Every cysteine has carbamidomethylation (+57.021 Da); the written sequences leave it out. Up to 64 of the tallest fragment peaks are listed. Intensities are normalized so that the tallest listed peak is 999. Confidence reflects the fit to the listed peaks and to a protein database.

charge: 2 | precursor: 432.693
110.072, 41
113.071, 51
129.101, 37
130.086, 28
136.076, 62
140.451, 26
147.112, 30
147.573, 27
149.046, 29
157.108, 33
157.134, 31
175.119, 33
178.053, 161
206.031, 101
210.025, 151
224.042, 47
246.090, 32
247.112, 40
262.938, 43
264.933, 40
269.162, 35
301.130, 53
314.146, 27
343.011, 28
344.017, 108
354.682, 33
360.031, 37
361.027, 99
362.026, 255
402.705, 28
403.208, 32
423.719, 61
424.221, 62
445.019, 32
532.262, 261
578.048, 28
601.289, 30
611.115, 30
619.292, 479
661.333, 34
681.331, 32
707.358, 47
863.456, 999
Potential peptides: {"GGMSGGGWR": "55%"}
Precursor neutral mass: 863.371 Da
Interpreted peaks: 175.119 y1; 532.262 y5; 619.292 y6; 246.090 b3; 157.108 y1-H2O; 601.289 y6-H2O; 301.130 internal-GGW

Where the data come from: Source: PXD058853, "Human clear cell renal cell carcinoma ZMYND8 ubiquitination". The sample analysed here came from Homo sapiens. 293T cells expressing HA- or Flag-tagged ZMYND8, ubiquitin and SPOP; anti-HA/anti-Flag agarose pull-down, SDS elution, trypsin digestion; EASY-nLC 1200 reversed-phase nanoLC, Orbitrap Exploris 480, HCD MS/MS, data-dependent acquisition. The sample: strain: HEK293T; material: cell lysate immunoprecipitate; genotype: overexpression of tagged ZMYND8, ubiquitin and SPOP. Peptides were produced with trypsin as the protease. Processing: isotope clusters collapsed and converted to charge 1; other peaks left as measured.